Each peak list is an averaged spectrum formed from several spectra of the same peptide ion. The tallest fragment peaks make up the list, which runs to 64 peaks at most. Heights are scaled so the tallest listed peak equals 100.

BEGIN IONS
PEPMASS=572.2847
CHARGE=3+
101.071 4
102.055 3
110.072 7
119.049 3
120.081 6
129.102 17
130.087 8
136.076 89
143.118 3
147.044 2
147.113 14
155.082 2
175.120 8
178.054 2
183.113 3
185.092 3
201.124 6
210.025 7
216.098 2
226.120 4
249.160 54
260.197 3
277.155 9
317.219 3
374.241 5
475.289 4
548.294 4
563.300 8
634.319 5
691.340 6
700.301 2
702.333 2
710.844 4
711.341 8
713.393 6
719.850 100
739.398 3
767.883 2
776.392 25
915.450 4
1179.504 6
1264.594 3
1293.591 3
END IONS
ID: YIGNGDRAETYTGGLK, 0.99
Modifications: none | Chemical formula: C74H115N21O26 | Theoretical neutral mass: 1713.8322 Da
Fragment matches:
m/z 147.113: y1
m/z 260.197: y2
m/z 317.219: y3
m/z 374.241: y4
m/z 475.289: y5
m/z 739.398: y7
m/z 548.294: y10 2+
m/z 634.319: y12 2+
m/z 691.340: y13 2+
m/z 719.850: y14 2+
m/z 277.155: b2
m/z 129.102: y1-H2O
m/z 130.087: y1-NH3
m/z 710.844: y14-H2O 2+
m/z 711.341: y14-NH3 2+
m/z 767.883: y15-NH3 2+
m/z 249.160: a2
m/z 216.098: TGG internal
m/z 102.055: immonium E
m/z 136.076: immonium Y

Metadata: The biological source of the sample is Escherichia coli. The technique used to fragment the peptides was HCD.